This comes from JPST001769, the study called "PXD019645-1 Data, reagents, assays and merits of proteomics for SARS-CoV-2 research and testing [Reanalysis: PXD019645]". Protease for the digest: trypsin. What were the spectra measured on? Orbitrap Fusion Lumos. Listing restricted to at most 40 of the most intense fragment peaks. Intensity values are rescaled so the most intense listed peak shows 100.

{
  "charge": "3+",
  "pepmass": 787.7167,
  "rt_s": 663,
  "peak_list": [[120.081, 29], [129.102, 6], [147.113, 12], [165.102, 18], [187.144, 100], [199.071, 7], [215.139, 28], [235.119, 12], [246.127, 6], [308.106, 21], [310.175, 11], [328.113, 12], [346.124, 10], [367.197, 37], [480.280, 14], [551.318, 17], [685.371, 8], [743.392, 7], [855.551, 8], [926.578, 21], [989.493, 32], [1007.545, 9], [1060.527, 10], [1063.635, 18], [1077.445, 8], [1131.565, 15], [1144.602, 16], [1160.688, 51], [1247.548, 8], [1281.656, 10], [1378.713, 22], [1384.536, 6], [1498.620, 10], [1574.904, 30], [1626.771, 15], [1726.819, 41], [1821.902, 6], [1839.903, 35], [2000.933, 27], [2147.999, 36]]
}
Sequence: TIFC(+57.02)LTC(+57.02)SPHHEDLVAIGYK, 99%
Chemical formula: C105H161N27O31S2
Monoisotopic mass: 2360.1293 Da
Matched intensity: 54%
Cleavages seen: 12 of 19
Measured neutral mass: 2360.128 Da
Ions assigned: 147.113 is y1; 310.175 is y2; 367.197 is y3; 480.280 is y4; 551.318 is y5; 1007.545 is y9; 1144.602 is y10; 1281.656 is y11; 1378.713 is y12; 1726.819 is y15; 1839.903 is y16; 215.139 is b2; 129.102 is y1-H2O; 1821.902 is y16-H2O; 187.144 is a2; 235.119 is int(PH); 308.106 is int(FC(+57.02)); 120.081 is F immonium